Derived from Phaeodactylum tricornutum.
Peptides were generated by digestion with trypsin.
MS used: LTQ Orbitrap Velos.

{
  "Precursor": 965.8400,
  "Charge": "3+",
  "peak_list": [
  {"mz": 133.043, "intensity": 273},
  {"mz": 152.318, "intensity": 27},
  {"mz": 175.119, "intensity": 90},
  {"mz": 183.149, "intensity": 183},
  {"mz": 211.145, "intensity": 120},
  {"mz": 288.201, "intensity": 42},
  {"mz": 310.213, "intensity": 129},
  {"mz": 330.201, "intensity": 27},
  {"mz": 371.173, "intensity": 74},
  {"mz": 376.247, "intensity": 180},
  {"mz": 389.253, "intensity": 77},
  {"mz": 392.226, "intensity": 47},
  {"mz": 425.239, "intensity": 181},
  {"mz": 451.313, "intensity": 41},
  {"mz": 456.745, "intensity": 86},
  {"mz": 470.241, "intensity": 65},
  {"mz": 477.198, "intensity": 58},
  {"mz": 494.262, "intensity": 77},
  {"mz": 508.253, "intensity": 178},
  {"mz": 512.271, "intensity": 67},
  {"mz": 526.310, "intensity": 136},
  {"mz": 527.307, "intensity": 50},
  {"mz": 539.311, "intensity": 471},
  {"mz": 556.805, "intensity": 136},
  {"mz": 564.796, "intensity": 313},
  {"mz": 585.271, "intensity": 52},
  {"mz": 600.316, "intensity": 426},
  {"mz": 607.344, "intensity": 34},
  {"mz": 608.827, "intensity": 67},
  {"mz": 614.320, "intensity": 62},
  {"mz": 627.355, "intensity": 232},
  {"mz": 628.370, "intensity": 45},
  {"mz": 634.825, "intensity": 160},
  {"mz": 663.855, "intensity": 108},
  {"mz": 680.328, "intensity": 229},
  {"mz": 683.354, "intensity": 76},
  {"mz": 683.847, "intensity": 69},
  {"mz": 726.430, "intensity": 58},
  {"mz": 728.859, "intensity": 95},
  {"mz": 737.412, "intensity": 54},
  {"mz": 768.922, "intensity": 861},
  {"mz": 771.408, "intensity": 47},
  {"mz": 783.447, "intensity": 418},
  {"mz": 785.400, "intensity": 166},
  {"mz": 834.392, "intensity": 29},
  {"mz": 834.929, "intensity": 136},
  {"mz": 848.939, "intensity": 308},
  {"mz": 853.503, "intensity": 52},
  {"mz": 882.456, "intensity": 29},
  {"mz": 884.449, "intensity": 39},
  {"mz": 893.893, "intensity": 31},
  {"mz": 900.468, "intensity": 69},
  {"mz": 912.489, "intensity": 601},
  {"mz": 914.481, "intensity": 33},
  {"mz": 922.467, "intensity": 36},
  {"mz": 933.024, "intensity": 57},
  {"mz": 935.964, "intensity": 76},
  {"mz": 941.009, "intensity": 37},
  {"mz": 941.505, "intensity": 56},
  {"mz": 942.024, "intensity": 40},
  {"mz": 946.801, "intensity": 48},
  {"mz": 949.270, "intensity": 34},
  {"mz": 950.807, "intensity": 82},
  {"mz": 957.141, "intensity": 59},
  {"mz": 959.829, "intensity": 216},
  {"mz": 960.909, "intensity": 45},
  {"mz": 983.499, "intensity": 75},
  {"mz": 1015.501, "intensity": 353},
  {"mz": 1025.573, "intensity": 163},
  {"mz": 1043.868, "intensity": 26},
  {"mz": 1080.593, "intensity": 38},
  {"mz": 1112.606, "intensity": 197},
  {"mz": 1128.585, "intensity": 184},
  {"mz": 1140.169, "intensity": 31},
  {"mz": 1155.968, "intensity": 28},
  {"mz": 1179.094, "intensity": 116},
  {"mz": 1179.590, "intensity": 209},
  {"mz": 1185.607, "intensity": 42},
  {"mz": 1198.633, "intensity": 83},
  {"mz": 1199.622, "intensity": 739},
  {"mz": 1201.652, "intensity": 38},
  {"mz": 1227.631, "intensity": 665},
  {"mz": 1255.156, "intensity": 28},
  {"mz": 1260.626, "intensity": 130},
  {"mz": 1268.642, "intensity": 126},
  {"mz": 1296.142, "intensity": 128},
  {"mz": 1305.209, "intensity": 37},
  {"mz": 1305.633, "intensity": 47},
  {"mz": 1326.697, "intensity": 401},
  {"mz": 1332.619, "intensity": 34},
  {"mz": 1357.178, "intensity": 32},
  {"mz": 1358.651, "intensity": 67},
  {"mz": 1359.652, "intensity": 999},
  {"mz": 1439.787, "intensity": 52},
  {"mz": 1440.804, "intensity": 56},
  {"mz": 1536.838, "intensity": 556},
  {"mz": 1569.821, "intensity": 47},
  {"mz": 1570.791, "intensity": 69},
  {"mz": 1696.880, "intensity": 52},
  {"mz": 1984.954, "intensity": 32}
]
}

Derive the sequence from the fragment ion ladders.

Precursor m/z 965.8400, charge 3+, neutral mass 2894.498 Da.

y series read C-terminus first; origin at water plus a proton (19.018):
y1 175.119: +156.101 = R
y2 288.201: +113.082 = L/I
y3 389.253: +101.052 = T
y4 526.310: +137.057 = H
y5 627.355: +101.045 = T
y6 726.430: +99.075 = V
y7 783.447: +57.017 = G
y8 912.489: +129.042 = E
y9 1025.573: +113.084 = L/I
y10 1112.606: +87.033 = S
y11 1227.631: +115.025 = D
y12 1326.697: +99.066 = V
y13 1439.787: +113.090 = L/I
y14 1536.838: +97.051 = P
y15 1696.880: +160.042 = C(+57.02)
Gap from the last y ion to MH+: 1198.63 = a gap of unknown composition

The b series is read from the N-terminus and starts from a proton (1.007):
b1 376.247: +375.240 = A with the terminal +304.21
b2 539.311: +163.064 = Y
b4 737.412: +198.101 = a gap that could be P + T
b5 900.468: +163.056 = Y
b6 1015.501: +115.033 = D
b7 1128.585: +113.084 = L/I
b8 1199.622: +71.037 = A
b9 1359.652: +160.030 = C(+57.02)

Combined: [+304.2054]-AY<198.101>YDLAC[+57.0215]PLVDSLEGVTHTLR. These steps give only the mass of each gap. I and L are not distinguished.

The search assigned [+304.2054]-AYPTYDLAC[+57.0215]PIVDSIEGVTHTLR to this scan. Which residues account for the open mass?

198.101 = PT (calculated 198.100)
Calculated mass 2894.479 Da; observed 2894.498 Da.

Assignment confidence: 99%
Fragment annotation:
  133.043 Imm-C(cam)
  175.119 y1
  183.149 int PI-CO
  211.145 int PI
  288.201 y2
  310.213 int PIV
  371.173 int C[+57.0215]PI
  376.247 b1
  389.253 y3
  392.226 y7^2+
  425.239 int PIVD
  456.745 y8^2+
  470.241 int C[+57.0215]PIV
  477.198 int PTYD
  512.271 int PIVDS
  526.310 y4
  539.311 b2
  556.805 y10^2+
  614.320 y11^2+
  627.355 y5
  663.855 y12^2+
  726.430 y6
  737.412 b4
  768.922 y14^2+
  783.447 y7
  848.939 y15^2+
  882.456 b5-H2O
  884.449 y16^2+
  900.468 b5
  912.489 y8
  941.009 y17^2+
  941.505 y17^2+ M+1
  959.829 p-H2O^3+
  1015.501 b6
  1025.573 y9
  1112.606 y10
  1128.585 b7
  1179.094 y21^2+
  1179.590 y21^2+ M+1
  1199.622 b8
  1227.631 y11
  1260.626 y22^2+
  1326.697 y12
  1359.652 b9
  1439.787 y13
  1536.838 y14
  1696.880 y15